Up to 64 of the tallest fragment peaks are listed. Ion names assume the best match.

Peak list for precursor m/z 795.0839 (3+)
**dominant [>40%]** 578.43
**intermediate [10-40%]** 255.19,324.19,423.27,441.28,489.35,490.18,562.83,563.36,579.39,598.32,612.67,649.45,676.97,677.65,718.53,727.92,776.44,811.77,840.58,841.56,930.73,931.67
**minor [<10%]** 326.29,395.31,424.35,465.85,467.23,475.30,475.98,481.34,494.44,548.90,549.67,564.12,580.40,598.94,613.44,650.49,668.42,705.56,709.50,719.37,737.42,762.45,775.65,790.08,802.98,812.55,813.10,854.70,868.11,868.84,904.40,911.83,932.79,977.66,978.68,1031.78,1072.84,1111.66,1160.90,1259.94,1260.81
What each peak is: y2 = 255.19, y4 = 481.34, y5 = 578.43, y6 = 649.45, y7 = 762.45, y9 = 930.73, y9++ = 465.85, y10 = 1031.78, b6 = 613.44, b8 = 840.58, b9 = 977.66, b9++ = 489.35, b10++ = 562.83, b11++ = 612.67, b12++ = 676.97, b15++ = 811.77, b16++ = 868.11, b7-H2O = 709.50, b13-H2O++ = 718.53, y5 iso1 = 579.39, y6 iso1 = 650.49, b8 iso1 = 841.56, y9 iso1 = 931.67, b9 iso1 = 978.68
Peptide call: KLAGDQNLHFVETPALAPPEVH [99%]
Formula: C108H167N29O32
Calculated mass: 2382.2332 Da
Precursor error: -1.4 ppm
Intensity explained: 55%
Bonds covered: 12 of 21
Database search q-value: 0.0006
Residues whose order the peaks leave open: K1-Q6, N7-L8, P14-A15, P19-E20, V21-H22

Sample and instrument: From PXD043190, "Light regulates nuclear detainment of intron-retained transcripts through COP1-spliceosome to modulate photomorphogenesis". The sample was taken from Arabidopsis thaliana. Proteins were proteolysed with trypsin. MS instrument: Orbitrap Fusion | fragmentation: HCD. Expect fragment mass errors of up to 0.5 m/z.